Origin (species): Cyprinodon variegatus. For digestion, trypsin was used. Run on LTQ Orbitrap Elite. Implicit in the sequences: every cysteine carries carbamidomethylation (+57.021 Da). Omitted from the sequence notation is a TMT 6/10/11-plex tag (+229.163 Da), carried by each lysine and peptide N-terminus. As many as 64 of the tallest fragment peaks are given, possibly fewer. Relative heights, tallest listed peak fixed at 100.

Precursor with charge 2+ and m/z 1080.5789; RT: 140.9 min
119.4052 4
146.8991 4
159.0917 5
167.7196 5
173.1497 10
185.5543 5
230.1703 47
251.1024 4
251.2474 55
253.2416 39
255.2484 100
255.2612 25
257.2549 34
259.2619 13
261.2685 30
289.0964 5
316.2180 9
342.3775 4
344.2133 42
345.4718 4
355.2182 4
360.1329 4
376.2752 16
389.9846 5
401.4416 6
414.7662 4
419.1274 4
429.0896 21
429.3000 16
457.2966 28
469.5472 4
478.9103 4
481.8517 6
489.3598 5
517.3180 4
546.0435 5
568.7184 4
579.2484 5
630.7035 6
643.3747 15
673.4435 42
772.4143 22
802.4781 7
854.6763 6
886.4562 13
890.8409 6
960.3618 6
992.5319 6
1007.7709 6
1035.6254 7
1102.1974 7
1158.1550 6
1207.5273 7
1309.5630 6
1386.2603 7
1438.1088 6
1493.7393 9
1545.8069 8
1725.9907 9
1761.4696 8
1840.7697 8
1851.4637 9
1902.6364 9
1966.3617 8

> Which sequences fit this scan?
NIWENACQLEPSLK, probability 0.99

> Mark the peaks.
376.2752 [y1+], 489.3598 [y2+], 673.4435 [y4+], 802.4781 [y5+], 344.2133 [b1+], 457.2966 [b2+], 643.3747 [b3+], 772.4143 [b4+], 886.4562 [b5+], 316.2180 [a1+], 429.3000 [a2+], 360.1329 [internal-ACQ], 159.0917 [immonium W], 230.1703 [intact tag]

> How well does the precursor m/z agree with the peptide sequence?
-0.8 ppm, based on a calculated m/z of 1080.5798.

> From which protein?
D-amino-acid oxidase (A0A3Q2DJQ6), residues 227 to 240.